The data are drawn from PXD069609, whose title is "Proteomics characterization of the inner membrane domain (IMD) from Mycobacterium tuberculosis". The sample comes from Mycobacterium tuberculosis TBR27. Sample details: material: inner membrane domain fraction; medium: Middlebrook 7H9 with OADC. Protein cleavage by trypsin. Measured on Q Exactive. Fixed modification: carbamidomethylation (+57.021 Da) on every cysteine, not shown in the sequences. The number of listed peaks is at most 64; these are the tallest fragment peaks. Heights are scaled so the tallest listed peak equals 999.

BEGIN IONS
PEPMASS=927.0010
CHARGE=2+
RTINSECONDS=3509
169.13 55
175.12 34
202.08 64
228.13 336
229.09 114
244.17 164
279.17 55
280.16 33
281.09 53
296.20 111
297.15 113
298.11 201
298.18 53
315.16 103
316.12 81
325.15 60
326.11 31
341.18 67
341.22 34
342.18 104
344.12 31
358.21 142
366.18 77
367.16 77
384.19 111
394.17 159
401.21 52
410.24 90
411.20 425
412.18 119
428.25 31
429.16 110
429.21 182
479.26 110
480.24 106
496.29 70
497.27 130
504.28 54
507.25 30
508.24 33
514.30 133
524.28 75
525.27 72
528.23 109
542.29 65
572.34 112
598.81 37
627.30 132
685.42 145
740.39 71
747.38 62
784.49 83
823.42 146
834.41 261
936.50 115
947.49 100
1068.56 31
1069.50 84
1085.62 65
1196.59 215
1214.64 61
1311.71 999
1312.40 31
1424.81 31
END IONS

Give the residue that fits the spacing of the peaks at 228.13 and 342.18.
A residue mass of 114.04, that of asparagine (N), matches the observed gap of 114.05.

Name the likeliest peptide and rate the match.
1) LNNSLPESDVVLTINPK (0.99)

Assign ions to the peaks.
m/z 244.17: y2
m/z 358.21: y3
m/z 572.34: y5
m/z 685.42: y6
m/z 784.49: y7
m/z 1085.62: y10
m/z 1311.71: y12
m/z 1424.81: y13
m/z 228.13: b2
m/z 342.18: b3
m/z 429.21: b4
m/z 542.29: b5
m/z 1069.50: b10
m/z 341.18: y3-NH3
m/z 325.15: b3-NH3
m/z 411.20: b4-H2O
m/z 412.18: b4-NH3
m/z 524.28: b5-H2O
m/z 525.27: b5-NH3
m/z 401.21: a4
m/z 514.30: a5
m/z 202.08: internal NS
m/z 229.09: internal NN
m/z 280.16: internal SLP-H2O
m/z 297.15: internal NSL-H2O
m/z 298.11: internal NNS-H2O
m/z 298.18: internal SLP
m/z 315.16: internal NSL
m/z 316.12: internal NNS
m/z 429.16: internal PESD
m/z 528.23: internal PESDV
m/z 627.30: internal PESDVV

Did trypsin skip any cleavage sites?
Missed cleavages: none.

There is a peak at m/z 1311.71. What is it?
m/z 1311.71 is due to y12, that is, the last 12 residues (PESDVVLTINPK), charge 1+.